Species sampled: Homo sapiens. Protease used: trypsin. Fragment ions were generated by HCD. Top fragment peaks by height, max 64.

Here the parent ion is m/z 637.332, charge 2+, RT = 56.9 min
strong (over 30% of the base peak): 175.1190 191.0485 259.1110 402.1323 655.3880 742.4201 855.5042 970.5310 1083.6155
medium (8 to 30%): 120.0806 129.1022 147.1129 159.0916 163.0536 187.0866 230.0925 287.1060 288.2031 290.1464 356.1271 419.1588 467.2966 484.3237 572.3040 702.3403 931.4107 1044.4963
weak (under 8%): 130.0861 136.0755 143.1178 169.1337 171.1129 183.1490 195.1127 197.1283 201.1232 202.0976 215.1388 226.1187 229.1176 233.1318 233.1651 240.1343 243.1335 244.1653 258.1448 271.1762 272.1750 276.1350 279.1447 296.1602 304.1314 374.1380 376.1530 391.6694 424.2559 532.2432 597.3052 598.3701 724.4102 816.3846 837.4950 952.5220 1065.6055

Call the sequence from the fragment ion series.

The precursor at m/z 637.332 with charge 2+ has a neutral mass of 1272.649 Da.

The y series goes from the C-terminus, and its starting value is water plus a proton (19.018):
y1 175.1190: +156.1012 = R
y2 288.2031: +113.0841 = L/I
y4 484.3237: +196.1206 = a gap consistent with P + V
y5 598.3701: +114.0464 = N
y6 655.3880: +57.0179 = G
y7 742.4201: +87.0321 = S
y8 855.5042: +113.0841 = L/I
y9 970.5310: +115.0268 = D
y10 1083.6155: +113.0845 = L/I
The whole peptide (MH+) lies 190.04 above the last y ion, matching M(+15.99) with the terminal +43.01

We read the b series from the N-terminus, starting from a proton (1.007):
b1 191.0485: +190.0412 = M(+15.99) with the terminal +43.01
b2 304.1314: +113.0829 = L/I
b3 419.1588: +115.0274 = D
b4 532.2432: +113.0844 = L/I

Result: [+43.0058]-M[+15.9949]LDLSGN<gap 196.1206>LR, incomplete where a mass is shown. Mass does not tell L from I, so L stands for either.

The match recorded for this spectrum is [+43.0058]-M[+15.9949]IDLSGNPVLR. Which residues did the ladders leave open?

Gap 196.1206 -> PV (196.121)
Calculated mass 1272.650 Da; observed 1272.649 Da.

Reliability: almost certain
Matched peaks: a1 163.0536, int(PV-CO) 169.1337, y1 175.1190, b1 191.0485, int(PV) 197.1283, int(LS) 201.1232, int(ID) 229.1176, b2-CH4SO 240.1343, int(LSG) 258.1448, y2-NH3 271.1762, a2 276.1350, y2 288.2031, b2 304.1314, b3 419.1588, int(NPVL) 424.2559, y4-NH3 467.2966, y4 484.3237, b4 532.2432, y5 598.3701, y6 655.3880, y7-H2O 724.4102, y7 742.4201, y8-H2O 837.4950, y8 855.5042, y9-H2O 952.5220, y9 970.5310, y10-H2O 1065.6055, y10 1083.6155